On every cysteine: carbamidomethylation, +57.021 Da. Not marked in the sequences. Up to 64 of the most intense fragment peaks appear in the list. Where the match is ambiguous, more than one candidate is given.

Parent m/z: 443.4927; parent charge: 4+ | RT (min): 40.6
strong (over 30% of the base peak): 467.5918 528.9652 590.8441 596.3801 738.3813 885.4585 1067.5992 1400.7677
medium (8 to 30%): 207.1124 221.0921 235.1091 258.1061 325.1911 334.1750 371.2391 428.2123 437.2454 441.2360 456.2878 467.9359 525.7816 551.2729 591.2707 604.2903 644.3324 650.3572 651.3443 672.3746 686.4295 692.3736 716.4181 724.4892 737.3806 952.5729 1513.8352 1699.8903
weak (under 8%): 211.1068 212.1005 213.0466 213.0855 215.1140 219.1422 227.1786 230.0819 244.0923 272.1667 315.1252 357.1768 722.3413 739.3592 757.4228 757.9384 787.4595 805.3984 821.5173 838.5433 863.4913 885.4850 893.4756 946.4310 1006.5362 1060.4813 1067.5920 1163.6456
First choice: ADALGYLDNNKPKPVR (99%)
Mods: none
Theoretical neutral mass: 1769.9424 Da
Matched intensity: 54%
Bonds covered: 11 of 15
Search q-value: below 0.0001
Neutral mass: 1769.942 Da
Order taken from the database: P12-K13, P14-R16
Ions assigned:
221.09 int. GY
258.11 b3
334.18 int. LGY
357.18 int. DALG
371.24 y3
428.21 b5
467.59 y12³⁺
525.78 y9-NH3²⁺
528.97 y14³⁺
590.84 y10²⁺
591.27 b6
596.38 y5
672.37 y11²⁺
692.37 y12-NH3²⁺
724.49 y6
757.42 y13²⁺
952.57 y8
1067.59 y9
1163.65 y10-NH3
1400.77 y12
1513.84 y13
1699.89 y15

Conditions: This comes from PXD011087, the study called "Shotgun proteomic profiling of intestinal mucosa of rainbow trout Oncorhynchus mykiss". Sample: Oncorhynchus mykiss. Experimental condition: material: posterior intestinal mucosa; treatment: mock exposure (sterile tryptic soya broth); time: 3 days post exposure; extract: FASP tryptic digest. Cleavage enzyme: trypsin. Source instrument: TripleTOF 5600.